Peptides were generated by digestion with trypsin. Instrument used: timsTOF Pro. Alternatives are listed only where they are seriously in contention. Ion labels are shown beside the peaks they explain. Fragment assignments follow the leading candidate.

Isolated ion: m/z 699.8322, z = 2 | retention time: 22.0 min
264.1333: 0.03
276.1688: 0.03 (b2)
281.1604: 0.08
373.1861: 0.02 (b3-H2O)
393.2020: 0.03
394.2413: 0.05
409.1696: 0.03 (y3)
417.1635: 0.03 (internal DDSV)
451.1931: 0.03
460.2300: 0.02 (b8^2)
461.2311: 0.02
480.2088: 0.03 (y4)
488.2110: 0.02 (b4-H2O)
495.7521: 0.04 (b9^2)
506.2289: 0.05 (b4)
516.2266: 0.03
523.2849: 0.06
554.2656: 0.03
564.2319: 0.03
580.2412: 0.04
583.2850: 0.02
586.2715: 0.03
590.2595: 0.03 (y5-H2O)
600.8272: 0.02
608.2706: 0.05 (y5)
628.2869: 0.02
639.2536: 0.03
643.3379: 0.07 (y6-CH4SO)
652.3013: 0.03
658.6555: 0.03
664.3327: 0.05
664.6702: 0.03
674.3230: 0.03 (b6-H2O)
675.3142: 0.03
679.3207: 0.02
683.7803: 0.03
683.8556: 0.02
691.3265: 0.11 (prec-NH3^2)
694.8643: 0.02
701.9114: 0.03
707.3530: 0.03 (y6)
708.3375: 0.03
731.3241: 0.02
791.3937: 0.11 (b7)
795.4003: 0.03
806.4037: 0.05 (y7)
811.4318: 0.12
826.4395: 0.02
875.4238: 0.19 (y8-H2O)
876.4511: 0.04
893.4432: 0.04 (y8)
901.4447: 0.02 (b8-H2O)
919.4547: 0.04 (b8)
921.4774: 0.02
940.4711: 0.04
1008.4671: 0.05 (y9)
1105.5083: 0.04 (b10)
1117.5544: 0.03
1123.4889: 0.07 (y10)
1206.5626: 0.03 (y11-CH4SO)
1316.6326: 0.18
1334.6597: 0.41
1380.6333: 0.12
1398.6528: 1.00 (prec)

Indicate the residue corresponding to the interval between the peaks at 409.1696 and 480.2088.
The distance between the peaks is 71.0392, which fits the residue mass of alanine (A), 71.0371.

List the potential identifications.
1. KFDDSVVQADM(+15.99)K: 0.99

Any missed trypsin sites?
Yes: after K1 (1 in all).